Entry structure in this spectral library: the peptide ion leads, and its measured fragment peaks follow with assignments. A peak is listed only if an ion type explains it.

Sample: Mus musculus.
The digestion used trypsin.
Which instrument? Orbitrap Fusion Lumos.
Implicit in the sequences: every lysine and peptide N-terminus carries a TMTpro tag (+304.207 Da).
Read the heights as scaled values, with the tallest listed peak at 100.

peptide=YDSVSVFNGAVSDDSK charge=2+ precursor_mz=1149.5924
305.214 43 [tag ion]
440.284 15 [a1]
451.320 42 [y1]
468.278 47 [b1]
538.352 89 [y2]
583.305 100 [b2]
652.323 12 [b3-18]
653.379 47 [y3]
670.337 63 [b3]
741.410 30 [a4]
768.407 18 [y4]
769.406 71 [b4]
838.427 38 [b5-18]
855.438 73 [y5]
927.511 13 [a6]
937.496 46 [b6-18]
954.504 27 [y6]
955.507 56 [b6]
1025.542 16 [y7]
1082.566 35 [y8]
1102.574 27 [b7]
1196.610 18 [y9]
1216.611 12 [b8]
1273.640 11 [b9]
1343.677 22 [y10]
1344.677 58 [b10]
1443.750 17 [b11]
Match confidence: very strong

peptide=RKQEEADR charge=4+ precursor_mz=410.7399
112.087 11 [imm. R-17]
157.108 3 [y1-18]
158.092 13 [y1-17]
175.119 100 [y1]
187.071 2 [int AD]
273.119 9 [y2-17]
290.146 7 [y2]
305.214 17 [tag ion]
344.156 4 [y3-17]
361.183 28 [y3]
461.313 3 [b1]
472.215 8 [y4-18]
490.226 23 [y4]
601.257 7 [y5-18]
619.267 14 [y5]
729.316 4 [y6-18]
730.301 9 [y6-17]
747.325 12 [y6]
876.591 11 [b2-17]
893.618 2 [b2]
1004.649 4 [b3-17]
1179.627 5 [y7]
1251.765 2 [a5]
1279.762 2 [b5]
Match confidence: very strong

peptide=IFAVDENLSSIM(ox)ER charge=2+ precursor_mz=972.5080
175.119 27 [y1]
286.149 13 [y2-18]
305.214 40 [tag ion]
387.200 14 [y3-64]
390.303 51 [a1]
418.298 100 [b1]
565.366 38 [b2]
636.403 31 [b3]
735.469 29 [b4]
850.499 24 [b5]
901.470 22 [y8-64]
965.471 13 [y8]
979.550 12 [b6]
1030.515 78 [y9-64]
1093.582 27 [b7]
1145.544 29 [y10-64]
1206.671 12 [b8]
1244.615 18 [y11-64]
1315.646 25 [y12-64]
1462.721 66 [y13-64]
1526.717 19 [y13]
Match confidence: very strong